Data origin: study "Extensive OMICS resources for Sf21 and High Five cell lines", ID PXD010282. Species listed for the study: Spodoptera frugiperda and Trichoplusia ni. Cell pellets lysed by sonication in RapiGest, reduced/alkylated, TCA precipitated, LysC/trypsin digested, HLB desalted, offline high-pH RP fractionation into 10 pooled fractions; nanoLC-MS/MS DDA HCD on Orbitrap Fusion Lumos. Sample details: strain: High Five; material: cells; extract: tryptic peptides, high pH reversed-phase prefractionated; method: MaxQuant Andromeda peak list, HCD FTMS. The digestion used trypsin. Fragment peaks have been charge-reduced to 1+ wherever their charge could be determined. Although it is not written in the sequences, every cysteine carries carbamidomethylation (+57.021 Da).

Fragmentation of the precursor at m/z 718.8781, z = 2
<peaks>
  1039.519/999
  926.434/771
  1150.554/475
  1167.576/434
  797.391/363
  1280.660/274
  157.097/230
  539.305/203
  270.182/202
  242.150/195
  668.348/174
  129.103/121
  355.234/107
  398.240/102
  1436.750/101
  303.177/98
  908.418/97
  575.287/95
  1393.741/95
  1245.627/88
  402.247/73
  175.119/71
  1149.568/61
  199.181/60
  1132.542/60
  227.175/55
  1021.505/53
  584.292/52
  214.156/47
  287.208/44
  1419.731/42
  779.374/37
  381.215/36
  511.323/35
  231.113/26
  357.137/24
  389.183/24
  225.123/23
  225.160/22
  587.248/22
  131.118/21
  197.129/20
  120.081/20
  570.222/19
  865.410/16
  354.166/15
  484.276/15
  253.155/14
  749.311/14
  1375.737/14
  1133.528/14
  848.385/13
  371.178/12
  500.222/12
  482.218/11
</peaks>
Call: (+43.01)-LLQLEEEHVQR (65%)
Neutral mass: 1435.742 Da
Peaks accounted for:
* 129.10 = a1
* 157.10 = b1
* 175.12 = y1
* 214.16 = internal LQ-CO
* 242.15 = internal LQ
* 270.18 = b2
* 303.18 = y2
* 355.23 = internal LQL
* 381.22 = b3-NH3
* 398.24 = b3
* 402.25 = y3
* 484.28 = internal LQLE
* 511.32 = b4
* 539.31 = y4
* 575.29 = y9-H2O²⁺
* 584.29 = y9²⁺
* 668.35 = y5
* 779.37 = y6-H2O
* 797.39 = y6
* 908.42 = y7-H2O
* 926.43 = y7
* 1021.51 = y8-H2O
* 1039.52 = y8
* 1149.57 = y9-H2O
* 1150.55 = y9-NH3
* 1167.58 = y9
* 1280.66 = y10
* 1436.75 = prec